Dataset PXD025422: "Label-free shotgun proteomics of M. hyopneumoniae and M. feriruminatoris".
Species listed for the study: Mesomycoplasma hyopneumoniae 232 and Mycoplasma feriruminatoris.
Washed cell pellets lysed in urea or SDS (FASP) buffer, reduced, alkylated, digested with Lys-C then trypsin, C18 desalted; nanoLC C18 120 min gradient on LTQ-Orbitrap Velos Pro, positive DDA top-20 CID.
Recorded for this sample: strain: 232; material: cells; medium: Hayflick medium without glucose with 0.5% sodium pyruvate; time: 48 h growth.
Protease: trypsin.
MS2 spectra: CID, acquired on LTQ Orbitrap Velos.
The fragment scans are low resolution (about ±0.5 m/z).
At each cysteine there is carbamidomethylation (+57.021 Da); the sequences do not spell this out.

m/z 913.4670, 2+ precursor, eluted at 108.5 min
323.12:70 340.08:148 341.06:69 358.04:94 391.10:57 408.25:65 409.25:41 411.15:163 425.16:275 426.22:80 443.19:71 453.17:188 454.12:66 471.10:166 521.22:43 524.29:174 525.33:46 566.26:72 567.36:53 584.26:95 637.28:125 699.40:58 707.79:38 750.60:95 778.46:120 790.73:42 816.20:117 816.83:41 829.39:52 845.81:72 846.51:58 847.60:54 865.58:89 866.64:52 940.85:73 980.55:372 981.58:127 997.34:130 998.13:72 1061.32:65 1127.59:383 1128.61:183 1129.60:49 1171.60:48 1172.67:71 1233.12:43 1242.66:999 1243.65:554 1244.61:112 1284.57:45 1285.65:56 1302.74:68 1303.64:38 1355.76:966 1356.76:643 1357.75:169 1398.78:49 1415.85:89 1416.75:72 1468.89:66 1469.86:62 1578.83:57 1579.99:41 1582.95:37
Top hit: ENNIIDFDDLLLYTK - very high, 99%
Modifications: none
Chemical formula: C83H128N18O28
Mass error: +2.7 ppm
Protein: DNA 3'-5' helicase (pcrA, Q600N7)
Residues: 212-226
Residues whose order the peaks leave open: E1-N2, T14-K15
Labelled peaks: 411.15: y3, 524.29: y4, 637.28: y5, 750.60: y6, 865.58: y7, 980.55: y8, 1127.59: y9, 1242.66: y10, 1355.76: y11, 1468.89: y12, 1582.95: y13, 358.04: b3, 471.10: b4, 584.26: b5, 699.40: b6, 846.51: b7, 1302.74: b11, 1415.85: b12, 1578.83: b13, 340.08: b3-H2O, 453.17: b4-H2O, 566.26: b5-H2O, 829.39: b7-NH3, 1171.60: b10-H2O, 1172.67: b10-NH3, 1284.57: b11-H2O, 1285.65: b11-NH3, 1398.78: b12-NH3, 443.19: a4, 525.33: y4 isotope, 866.64: y7 isotope, 981.58: y8 isotope, 1128.61: y9 isotope, 1243.65: y10 isotope, 1303.64: b11 isotope, 1356.76: y11 isotope, 1416.75: b12 isotope, 1469.86: y12 isotope, 1579.99: b13 isotope